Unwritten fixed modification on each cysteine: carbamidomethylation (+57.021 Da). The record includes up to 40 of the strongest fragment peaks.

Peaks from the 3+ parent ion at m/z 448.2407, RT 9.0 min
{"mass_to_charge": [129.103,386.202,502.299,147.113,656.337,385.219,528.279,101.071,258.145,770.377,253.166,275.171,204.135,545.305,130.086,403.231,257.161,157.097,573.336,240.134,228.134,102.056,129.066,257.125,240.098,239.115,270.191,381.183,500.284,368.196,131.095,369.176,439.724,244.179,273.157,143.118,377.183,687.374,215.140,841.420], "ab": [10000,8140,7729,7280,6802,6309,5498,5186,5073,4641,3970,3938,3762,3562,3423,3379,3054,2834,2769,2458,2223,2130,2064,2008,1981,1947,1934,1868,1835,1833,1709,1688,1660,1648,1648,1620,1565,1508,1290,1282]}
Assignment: IREEQNAVQQK, 99%
Elemental formula: C55H95N19O20 | Explained intensity: 75% | Bonds covered: 8 of 10 | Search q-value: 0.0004 | Order taken from the database: I1-R2
Interpreted peaks: 101.071: Q immonium, 102.056: E immonium, 129.103: y1-H2O, 130.086: y1-NH3, 147.113: y1, 228.134: internal VQ, 253.166: b2-NH3, 257.125: internal QQ, 257.161: y2-H2O, 258.145: y2-NH3, 270.191: b2, 275.171: y2, 377.183: b6-NH3^2+, 385.219: y3-H2O, 386.202: y3-NH3, 403.231: y3, 500.284: a4, 502.299: y4, 528.279: b4, 573.336: y5, 656.337: b5, 687.374: y6, 770.377: b6, 841.420: b7

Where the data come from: enzyme=trypsin. The spectra come from Q Exactive HF, and fragmentation was by HCD.